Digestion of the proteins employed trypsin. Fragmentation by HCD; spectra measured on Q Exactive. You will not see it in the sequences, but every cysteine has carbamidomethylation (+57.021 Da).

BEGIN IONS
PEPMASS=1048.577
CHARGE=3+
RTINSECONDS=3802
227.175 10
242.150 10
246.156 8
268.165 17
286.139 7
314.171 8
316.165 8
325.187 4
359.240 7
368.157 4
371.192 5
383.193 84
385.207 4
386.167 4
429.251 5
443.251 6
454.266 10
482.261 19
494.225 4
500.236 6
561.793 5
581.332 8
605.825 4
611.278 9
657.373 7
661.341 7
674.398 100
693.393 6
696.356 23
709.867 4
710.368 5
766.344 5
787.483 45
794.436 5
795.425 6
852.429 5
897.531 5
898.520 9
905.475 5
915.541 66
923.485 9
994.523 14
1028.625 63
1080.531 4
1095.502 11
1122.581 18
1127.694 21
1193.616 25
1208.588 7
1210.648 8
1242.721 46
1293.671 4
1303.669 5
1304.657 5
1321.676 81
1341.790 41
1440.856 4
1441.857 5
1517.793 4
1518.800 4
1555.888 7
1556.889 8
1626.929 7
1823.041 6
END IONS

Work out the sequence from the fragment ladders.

The precursor appears at m/z 1048.577 with charge 3+; its neutral mass is 3142.709 Da.

y series | from C-terminus | start H2O + H+ (19.018):
y2 246.156: +227.138 = possibly A + R, or L/I + N, or Q + V
y3 359.240: +113.084 = L/I
y? 674.398: +315.158 = a gap that this step does not resolve
y? 787.483: +113.085 = L/I
y? 915.541: +128.058 = Q
y? 1028.625: +113.084 = L/I
y? 1127.694: +99.069 = V
y? 1242.721: +115.027 = D
y? 1341.790: +99.069 = V
y? 1440.856: +99.066 = V
y? 1555.888: +115.032 = D
y? 1626.929: +71.041 = A
y? 1823.041: +196.112 = possibly P + V
Mass difference, last y ion to MH+: 1320.68 = a gap that this step does not resolve

Here is the b series, read from the N-terminus and starting from a proton (1.007):
b2 227.175: +226.168 = possibly L/I + L/I
b4 443.251: +216.076 = possibly D + T, or E + S
b6 693.393: +250.142 = possibly H + L/I
b7 794.436: +101.043 = T
b8 923.485: +129.049 = E
b9 994.523: +71.038 = A
b10 1122.581: +128.058 = Q
b11 1193.616: +71.035 = A
b12 1321.676: +128.060 = Q
b14 1517.793: +196.117 = possibly P + V

The steps fix (226.168 Da)(216.076 Da)(250.142 Da)TEAQAQ(196.117 Da)ADVVDVLQL(315.158 Da)L(227.138 Da), where a mass stands for residues that they leave open. L stands for leucine or isoleucine, which have the same mass.

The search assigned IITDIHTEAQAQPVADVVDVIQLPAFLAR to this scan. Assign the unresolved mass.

- II: calculated 226.168, observed 226.168
- TD: calculated 216.075, observed 216.076
- IH: calculated 250.143, observed 250.142
- PV: calculated 196.121, observed 196.117
- PAF: calculated 315.158, observed 315.158
- AR: calculated 227.138, observed 227.138
The whole peptide comes to 3142.703 Da, against 3142.709 measured.

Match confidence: 99%
Fragment annotation:
m/z 227.175: b2
m/z 242.150: int(IQ)
m/z 246.156: y2
m/z 268.165: int(PVA)
m/z 286.139: int(VAD)
m/z 314.171: int(DVV)
m/z 316.165: int(PAF)
m/z 325.187: int(QPV)
m/z 359.240: y3
m/z 368.157: int(HTE)
m/z 383.193: int(PVAD)
m/z 385.207: int(VADV)
m/z 429.251: int(LPAF)
m/z 443.251: b4
m/z 482.261: int(PVADV)
m/z 561.793: b10^2
m/z 581.332: int(PVADVV)
m/z 657.373: y6-17
m/z 661.341: b12^2
m/z 674.398: y6
m/z 693.393: b6
m/z 709.867: b13^2
m/z 710.368: b13^2 iso1
m/z 787.483: y7
m/z 794.436: b7
m/z 852.429: b16^2
m/z 898.520: y8-17
m/z 905.475: b8-18
m/z 915.541: y8
m/z 923.485: b8
m/z 994.523: b9
m/z 1028.625: y9
m/z 1122.581: b10
m/z 1127.694: y10
m/z 1193.616: b11
m/z 1242.721: y11
m/z 1303.669: b12-18
m/z 1304.657: b12-17
m/z 1321.676: b12
m/z 1341.790: y12
m/z 1440.856: y13
m/z 1441.857: y13 iso1
m/z 1517.793: b14
m/z 1518.800: b14 iso1
m/z 1555.888: y14
m/z 1556.889: y14 iso1
m/z 1626.929: y15
m/z 1823.041: y17